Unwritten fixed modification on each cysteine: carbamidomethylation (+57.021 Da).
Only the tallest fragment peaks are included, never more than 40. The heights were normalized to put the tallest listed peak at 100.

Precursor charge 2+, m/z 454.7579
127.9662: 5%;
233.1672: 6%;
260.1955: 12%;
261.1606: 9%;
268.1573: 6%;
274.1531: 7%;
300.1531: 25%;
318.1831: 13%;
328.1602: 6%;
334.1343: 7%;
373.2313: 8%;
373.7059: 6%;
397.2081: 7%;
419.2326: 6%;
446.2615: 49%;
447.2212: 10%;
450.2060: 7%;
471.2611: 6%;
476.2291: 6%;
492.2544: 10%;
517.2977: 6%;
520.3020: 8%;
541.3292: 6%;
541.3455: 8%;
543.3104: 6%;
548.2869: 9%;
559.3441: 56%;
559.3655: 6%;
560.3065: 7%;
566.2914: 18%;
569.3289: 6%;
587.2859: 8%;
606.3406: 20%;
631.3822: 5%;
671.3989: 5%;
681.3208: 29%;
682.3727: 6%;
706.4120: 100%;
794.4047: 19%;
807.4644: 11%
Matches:
#1 TTFLGELK	high, 99%
Mods: none | Elemental formula: C42H69N9O13 | Precursor mass error: -0.3 ppm | Matched intensity: 53% | Bonds covered: 5 of 7 | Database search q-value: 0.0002 | Organism: Schizosaccharomyces pombe | Precursor neutral mass: 907.501 Da
Ions assigned:
260.1955	y2 +LK
446.2615	y4 +GE
559.3441	y5 +L
706.4120	y6 +F
807.4644	y7 +T
541.3292	y5-18
261.1606	int(FL)
300.1531	int(LGE)
318.1831	int(FLG)
447.2212	int(FLGE)

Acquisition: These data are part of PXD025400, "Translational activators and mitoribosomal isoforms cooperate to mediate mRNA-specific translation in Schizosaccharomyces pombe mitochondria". Species: Schizosaccharomyces pombe 927. Sample conditions: material: mitochondria; extract: anti-cMyc immunoprecipitate. Cleavage enzyme: trypsin. MS instrument: timsTOF Pro.